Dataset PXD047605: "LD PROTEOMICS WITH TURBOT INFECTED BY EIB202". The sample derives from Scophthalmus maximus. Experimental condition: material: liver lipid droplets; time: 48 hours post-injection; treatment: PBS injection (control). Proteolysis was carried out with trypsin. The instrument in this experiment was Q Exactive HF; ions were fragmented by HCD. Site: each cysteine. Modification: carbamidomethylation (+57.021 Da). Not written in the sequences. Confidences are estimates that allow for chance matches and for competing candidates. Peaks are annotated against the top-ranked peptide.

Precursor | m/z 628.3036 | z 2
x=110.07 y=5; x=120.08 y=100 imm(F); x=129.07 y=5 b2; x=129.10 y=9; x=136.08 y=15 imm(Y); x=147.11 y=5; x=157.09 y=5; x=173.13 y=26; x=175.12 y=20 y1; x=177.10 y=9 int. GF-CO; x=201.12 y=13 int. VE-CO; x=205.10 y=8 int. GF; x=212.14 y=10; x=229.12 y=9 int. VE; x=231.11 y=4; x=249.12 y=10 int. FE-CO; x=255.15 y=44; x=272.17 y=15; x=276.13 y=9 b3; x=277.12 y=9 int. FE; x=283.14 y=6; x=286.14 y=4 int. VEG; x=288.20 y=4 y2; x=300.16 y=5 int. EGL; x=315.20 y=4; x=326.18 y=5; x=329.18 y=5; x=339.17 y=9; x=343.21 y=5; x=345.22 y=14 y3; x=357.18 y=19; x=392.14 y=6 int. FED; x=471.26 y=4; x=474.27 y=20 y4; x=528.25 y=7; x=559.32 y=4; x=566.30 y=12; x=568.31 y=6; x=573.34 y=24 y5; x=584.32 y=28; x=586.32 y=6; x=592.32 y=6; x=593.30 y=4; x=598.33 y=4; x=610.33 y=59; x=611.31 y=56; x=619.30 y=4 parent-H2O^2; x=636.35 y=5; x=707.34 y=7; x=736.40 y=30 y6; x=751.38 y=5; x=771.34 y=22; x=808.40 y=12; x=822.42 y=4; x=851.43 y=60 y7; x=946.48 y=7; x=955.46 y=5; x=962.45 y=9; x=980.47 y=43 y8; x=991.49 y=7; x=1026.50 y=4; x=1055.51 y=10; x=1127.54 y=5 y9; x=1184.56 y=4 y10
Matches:
- AGFEDYVEGLR [99%]
Precursor mass error: +3.6 ppm
Explained intensity: 48%
Cleavages seen: 10 of 10
Precursor neutral mass: 1254.593 Da
Order not shown by the fragments: none